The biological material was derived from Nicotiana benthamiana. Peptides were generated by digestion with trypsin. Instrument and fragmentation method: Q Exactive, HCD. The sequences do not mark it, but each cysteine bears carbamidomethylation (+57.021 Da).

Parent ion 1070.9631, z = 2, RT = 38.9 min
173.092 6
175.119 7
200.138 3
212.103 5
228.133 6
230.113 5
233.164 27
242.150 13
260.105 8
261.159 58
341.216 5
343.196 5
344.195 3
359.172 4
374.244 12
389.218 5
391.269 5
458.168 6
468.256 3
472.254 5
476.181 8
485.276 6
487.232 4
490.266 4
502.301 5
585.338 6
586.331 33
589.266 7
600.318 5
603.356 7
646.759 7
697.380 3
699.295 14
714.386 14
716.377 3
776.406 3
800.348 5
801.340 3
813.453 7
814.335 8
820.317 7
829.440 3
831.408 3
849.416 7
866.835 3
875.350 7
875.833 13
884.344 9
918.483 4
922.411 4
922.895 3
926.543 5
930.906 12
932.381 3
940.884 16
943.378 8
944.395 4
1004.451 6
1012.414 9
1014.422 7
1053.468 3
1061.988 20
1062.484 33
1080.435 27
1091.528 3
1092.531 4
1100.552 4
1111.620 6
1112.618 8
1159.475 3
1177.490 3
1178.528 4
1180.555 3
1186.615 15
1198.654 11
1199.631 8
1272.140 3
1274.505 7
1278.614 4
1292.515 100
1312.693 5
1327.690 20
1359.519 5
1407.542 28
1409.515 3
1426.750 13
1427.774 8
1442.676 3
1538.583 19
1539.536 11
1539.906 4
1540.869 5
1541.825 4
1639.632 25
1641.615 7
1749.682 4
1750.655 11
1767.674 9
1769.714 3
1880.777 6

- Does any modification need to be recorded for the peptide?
  No.

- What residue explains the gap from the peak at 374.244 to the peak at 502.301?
  The gap amounts to 128.057; the matching residue is glutamine (Q) at residue mass 128.059.

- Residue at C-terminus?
  D, aspartate.

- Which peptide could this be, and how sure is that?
  LFIQTMDPDHEDRFDFD (confident)

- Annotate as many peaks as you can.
  y10 at 1292.515; b2 at 261.159; y11 at 1407.542; a2 at 233.164; y8 at 1080.435; y13 at 1639.632; y12 at 1538.583; y15++ at 940.884; int. IQ at 242.150; y14-NH3++ at 875.833; b3 at 374.244; b15++ at 930.906; y14-NH3 at 1750.655; y14++ at 884.344; y14 at 1767.674; int. QTMD at 476.181; y6 at 814.335; y7 at 943.378; b7 at 849.416; y10++ at 646.759; y16++ at 1014.422; y13++ at 820.317; y10-H2O at 1274.505; y14-H2O++ at 875.350; b16++ at 1004.451; b4-NH3 at 485.276; b5-H2O at 585.338; y15 at 1880.777; b4 at 502.301; int. IQT at 343.196; int. FIQ at 389.218; int. QT at 230.113; int. QT-H2O at 212.103; int. FIQT at 490.266; y14-H2O at 1749.682; b6-H2O at 716.377; b7-H2O at 831.408; y15-NH3++ at 932.381